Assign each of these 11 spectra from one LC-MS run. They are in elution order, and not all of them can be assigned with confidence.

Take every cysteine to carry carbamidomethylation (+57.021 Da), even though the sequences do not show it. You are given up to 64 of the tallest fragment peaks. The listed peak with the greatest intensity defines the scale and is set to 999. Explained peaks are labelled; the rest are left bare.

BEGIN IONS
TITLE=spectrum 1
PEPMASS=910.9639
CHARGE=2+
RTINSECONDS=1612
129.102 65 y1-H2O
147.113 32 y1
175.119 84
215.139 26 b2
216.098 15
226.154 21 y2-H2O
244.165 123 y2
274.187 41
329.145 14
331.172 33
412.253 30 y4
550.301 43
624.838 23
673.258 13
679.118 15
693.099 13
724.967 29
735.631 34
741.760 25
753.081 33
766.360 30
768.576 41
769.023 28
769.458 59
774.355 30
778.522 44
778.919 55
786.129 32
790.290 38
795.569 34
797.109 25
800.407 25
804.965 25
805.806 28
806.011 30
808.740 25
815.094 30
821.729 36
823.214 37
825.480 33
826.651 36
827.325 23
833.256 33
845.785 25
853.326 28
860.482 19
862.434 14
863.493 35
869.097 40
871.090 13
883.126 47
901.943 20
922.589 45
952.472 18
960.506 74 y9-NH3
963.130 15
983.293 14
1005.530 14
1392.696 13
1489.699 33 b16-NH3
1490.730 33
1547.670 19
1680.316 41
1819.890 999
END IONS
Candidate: ITGGTGSGVNHNVTNPAPK [tentative, 60%]

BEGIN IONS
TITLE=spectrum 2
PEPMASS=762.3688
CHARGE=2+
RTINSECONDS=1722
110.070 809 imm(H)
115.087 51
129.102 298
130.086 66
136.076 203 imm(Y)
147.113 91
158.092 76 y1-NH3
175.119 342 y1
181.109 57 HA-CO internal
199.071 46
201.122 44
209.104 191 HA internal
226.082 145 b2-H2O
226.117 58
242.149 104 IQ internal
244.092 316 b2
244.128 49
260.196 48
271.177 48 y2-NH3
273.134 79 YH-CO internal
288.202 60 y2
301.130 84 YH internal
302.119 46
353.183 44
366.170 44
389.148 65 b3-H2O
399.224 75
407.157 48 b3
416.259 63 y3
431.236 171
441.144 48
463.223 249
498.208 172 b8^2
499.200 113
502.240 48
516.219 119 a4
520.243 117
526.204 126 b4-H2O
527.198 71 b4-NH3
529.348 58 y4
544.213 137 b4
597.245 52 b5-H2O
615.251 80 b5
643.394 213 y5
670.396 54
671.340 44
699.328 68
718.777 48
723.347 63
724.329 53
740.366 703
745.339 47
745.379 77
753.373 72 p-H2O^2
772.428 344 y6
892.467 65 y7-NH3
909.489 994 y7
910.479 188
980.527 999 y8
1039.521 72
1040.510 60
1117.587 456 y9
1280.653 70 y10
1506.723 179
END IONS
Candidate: ENYHAHENIQLR [confident, 99%]
Mass error: -3.0 ppm | Share of listed intensity explained: 67% | Bonds covered: 10 of 11 | From protein: Spectrin beta chain (A0A3Q0KNV9) | Protein's organism: Schistosoma mansoni | Stretches of unproven order: E1-N2

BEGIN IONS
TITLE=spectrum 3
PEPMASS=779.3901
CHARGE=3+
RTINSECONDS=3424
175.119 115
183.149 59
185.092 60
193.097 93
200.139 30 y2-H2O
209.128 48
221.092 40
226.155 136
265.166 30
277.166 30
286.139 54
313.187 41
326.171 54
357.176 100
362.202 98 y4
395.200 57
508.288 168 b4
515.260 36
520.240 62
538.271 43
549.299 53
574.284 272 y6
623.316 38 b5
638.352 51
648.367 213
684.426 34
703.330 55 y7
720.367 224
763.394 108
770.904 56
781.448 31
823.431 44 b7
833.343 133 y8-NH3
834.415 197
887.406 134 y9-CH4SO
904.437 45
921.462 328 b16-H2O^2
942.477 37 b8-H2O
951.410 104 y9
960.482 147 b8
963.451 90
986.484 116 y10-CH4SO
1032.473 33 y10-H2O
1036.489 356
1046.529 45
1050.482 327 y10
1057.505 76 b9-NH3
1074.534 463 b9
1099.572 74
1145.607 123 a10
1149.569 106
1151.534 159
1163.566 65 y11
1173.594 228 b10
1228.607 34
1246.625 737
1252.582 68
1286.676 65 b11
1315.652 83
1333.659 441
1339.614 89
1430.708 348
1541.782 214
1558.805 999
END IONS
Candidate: KLHEDLSHNVLVTM[Oxidation]EPDSGAK [confident, 99%]
Mass error: +0.3 ppm | Share of listed intensity explained: 34% | Bonds covered: 11 of 20 | From protein: Voltage-dependent anion-selective channel,putative (G4M1U8) | Protein's organism: Schistosoma mansoni | Stretches of unproven order: K1-E4, L6-S7, T13-M14, P16-D17, S18-K21

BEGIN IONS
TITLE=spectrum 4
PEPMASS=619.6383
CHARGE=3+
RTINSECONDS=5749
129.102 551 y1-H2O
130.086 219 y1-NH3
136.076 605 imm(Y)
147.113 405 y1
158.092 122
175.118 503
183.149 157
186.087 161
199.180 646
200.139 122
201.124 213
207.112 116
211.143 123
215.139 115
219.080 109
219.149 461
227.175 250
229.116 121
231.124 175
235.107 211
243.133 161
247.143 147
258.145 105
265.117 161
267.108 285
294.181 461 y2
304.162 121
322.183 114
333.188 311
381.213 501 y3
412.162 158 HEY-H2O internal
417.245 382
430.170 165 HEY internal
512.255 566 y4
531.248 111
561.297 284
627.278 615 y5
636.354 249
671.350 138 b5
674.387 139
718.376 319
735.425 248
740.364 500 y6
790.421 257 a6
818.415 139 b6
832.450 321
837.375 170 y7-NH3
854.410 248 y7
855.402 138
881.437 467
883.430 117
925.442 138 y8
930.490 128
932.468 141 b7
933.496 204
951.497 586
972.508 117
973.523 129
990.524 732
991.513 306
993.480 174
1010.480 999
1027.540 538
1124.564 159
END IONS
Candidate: LKHEYFNANLDMSFK [confident, 99%]
Mass error: +0.2 ppm | Share of listed intensity explained: 34% | Bonds covered: 10 of 14 | From protein: Voltage-dependent anion-selective channel,putative (G4M1U8) | Protein's organism: Schistosoma mansoni | Stretches of unproven order: L1-Y5

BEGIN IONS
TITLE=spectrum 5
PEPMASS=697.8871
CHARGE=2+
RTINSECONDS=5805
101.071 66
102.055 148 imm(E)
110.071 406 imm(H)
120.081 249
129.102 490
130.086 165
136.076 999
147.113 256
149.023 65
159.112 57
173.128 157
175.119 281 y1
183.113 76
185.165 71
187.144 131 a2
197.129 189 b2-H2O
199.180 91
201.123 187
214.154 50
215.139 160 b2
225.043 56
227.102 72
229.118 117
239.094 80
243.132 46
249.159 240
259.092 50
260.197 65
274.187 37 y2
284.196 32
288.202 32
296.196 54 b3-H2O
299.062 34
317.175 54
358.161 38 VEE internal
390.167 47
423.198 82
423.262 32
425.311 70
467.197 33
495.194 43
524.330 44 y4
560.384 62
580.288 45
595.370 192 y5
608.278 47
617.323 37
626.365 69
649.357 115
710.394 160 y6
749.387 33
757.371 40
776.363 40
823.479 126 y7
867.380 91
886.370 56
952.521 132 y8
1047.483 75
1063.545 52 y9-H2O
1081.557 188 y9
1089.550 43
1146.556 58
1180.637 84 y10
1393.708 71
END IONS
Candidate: LTVEEIDAHLVR [confident, 99%]
Mass error: +2.2 ppm | Share of listed intensity explained: 32% | Bonds covered: 9 of 11 | From protein: Proteasome subunit alpha type-6 (A0A3Q0KVA6) | Protein's organism: Schistosoma mansoni | Stretches of unproven order: L1-T2, H9-L10

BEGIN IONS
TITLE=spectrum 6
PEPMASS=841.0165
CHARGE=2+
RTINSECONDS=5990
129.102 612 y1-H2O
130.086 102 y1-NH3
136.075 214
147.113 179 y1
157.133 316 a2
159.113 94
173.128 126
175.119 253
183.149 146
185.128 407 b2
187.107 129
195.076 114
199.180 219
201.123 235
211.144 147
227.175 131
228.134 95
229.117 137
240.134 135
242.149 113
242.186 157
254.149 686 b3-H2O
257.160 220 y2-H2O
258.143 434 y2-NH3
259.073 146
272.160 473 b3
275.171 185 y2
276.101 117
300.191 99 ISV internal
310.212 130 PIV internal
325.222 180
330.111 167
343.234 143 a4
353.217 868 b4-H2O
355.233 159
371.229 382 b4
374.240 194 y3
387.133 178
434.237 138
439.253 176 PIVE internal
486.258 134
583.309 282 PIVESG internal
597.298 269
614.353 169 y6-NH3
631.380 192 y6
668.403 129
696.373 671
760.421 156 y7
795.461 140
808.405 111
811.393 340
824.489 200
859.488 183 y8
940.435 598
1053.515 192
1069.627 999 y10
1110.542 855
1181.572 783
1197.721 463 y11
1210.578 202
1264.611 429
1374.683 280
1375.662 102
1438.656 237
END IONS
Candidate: AISVIKPIVESGIVQK [confident, 99%]
Mass error: -0.1 ppm | Share of listed intensity explained: 47% | Bonds covered: 11 of 15 | Stretches of unproven order: A1-I2, P7-I8, S11-I13
Probable second peptide in the scan: LLQM[Oxidation]AGIEDVYTSAR/2 at m/z 841.93, with 175.12 is y1 | 227.18 is b2 | 355.23 is b3 | 434.24 is y4 | 597.30 is y5 | 811.39 is y7 | 940.44 is y8 | 1053.52 is y9 | 1110.54 is y10 | 1181.57 is y11

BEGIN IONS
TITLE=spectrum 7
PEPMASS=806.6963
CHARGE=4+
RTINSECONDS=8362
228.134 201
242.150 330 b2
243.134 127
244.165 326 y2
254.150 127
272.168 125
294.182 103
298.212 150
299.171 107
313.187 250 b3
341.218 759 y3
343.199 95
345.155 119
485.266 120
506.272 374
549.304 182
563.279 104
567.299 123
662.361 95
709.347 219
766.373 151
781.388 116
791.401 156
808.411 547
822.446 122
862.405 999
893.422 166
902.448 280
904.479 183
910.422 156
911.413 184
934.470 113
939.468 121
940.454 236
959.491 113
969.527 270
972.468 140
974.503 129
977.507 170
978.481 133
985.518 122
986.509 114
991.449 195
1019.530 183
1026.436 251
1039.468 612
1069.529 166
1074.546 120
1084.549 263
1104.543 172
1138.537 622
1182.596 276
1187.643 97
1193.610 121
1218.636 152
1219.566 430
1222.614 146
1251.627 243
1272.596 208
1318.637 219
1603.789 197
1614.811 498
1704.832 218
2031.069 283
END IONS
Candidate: LQAIVQPPTINTETQTM[Oxidation]VERPPPVILPPK [tentative, 60%]

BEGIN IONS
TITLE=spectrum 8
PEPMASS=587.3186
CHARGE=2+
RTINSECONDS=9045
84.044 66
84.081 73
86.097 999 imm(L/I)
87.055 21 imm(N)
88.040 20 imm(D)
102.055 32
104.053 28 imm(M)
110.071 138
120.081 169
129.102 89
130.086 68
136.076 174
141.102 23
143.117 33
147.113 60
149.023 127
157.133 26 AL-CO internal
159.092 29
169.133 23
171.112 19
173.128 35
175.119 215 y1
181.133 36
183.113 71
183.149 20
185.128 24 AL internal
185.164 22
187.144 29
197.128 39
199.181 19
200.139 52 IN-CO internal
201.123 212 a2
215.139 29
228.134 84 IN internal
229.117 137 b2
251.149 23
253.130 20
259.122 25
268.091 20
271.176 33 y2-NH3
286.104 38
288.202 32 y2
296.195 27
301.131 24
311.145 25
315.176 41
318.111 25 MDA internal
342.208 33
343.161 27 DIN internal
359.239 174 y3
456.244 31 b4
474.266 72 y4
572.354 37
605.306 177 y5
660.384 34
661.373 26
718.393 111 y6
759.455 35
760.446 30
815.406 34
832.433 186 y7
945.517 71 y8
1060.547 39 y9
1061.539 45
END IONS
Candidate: IDINIMDALR [confident, 99%]
Mass error: +0.3 ppm | Share of listed intensity explained: 59% | Bonds covered: 9 of 9 | From protein: threonine--tRNA ligase (A0A5K4F761) | Protein's organism: Schistosoma mansoni | Stretches of unproven order: none

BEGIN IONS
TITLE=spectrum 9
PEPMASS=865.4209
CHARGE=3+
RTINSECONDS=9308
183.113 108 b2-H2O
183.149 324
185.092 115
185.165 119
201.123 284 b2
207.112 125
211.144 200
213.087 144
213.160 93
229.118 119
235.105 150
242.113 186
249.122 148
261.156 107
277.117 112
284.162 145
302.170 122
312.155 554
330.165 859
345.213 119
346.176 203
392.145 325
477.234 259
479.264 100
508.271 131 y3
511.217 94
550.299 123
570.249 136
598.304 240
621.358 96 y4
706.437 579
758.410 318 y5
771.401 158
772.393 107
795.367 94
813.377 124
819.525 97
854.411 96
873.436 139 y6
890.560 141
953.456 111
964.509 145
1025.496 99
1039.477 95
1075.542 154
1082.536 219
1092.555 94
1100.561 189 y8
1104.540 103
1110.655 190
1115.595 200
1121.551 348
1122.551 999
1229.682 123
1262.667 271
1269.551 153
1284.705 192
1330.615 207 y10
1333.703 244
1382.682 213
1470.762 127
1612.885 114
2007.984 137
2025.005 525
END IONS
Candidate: SIPLHSNDSSLIDDNLDHLWFR [fairly confident, 90%]
Mass error: -5.9 ppm | Share of listed intensity explained: 11% | Bonds covered: 7 of 21 | From protein: 2-phosphoxylose phosphatase 1 (A0A3Q0KN94) | Protein's organism: Schistosoma mansoni | Stretches of unproven order: S1-I2, P3-I12, N15-L16, W20-R22

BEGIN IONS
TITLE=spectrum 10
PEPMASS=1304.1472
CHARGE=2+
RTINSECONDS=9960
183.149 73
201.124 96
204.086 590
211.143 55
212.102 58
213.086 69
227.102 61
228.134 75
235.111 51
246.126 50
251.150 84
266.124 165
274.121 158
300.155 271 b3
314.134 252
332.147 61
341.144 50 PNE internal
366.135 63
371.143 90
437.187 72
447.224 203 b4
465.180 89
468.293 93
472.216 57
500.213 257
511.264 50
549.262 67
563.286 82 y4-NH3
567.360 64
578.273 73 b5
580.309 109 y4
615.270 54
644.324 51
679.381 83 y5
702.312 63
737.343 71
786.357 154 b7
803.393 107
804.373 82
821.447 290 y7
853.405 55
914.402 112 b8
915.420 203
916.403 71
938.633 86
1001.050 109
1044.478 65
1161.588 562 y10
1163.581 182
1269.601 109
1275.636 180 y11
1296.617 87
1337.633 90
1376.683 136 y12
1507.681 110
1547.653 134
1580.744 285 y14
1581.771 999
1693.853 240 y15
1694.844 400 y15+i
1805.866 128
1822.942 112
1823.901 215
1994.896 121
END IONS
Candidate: DALFMAHQLGFTNPNEAAVYIER [fairly confident, 90%]
Mass error: +8.1 ppm | Share of listed intensity explained: 35% | Bonds covered: 12 of 22 | From protein: Succinate--CoA ligase [ADP-forming] subunit beta, mitochondrial (A0A3Q0KS94) | Protein's organism: Schistosoma mansoni | Stretches of unproven order: D1-L3, A6-H7, G10-F11, P14-E16, Y20-R23

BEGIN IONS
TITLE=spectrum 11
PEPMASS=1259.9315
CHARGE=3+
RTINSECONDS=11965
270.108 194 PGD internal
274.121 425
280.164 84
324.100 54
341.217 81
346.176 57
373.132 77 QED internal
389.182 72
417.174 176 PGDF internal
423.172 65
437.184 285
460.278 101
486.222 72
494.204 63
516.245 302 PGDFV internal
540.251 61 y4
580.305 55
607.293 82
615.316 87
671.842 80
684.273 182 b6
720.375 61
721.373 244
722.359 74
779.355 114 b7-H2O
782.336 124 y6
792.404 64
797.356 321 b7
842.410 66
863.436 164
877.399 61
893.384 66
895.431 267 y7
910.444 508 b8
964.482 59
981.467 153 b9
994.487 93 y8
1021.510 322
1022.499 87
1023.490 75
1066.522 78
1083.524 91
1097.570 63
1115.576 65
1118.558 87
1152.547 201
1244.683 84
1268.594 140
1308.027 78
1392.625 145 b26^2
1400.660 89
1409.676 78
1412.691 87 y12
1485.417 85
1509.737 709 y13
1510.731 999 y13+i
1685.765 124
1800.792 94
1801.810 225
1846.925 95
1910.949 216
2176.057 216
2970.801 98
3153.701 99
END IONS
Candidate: DLGCTHILATNACGSLQEDLVPGDFVVLNQFMDK [fairly confident, 90%]
Mass error: -3.2 ppm | Share of listed intensity explained: 46% | Bonds covered: 10 of 33 | From protein: S-methyl-5'-thioadenosine phosphorylase (I0B503) | Protein's organism: Schistosoma mansoni | Stretches of unproven order: D1-H6, T10-V21, G23-V26, N29-Q30, F31-K34

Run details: Sample source (organism): Schistosoma mansoni. Sample conditions: material: male head; time: adult, 45 days after mouse infection; sex: male. The proteins had been digested by trypsin.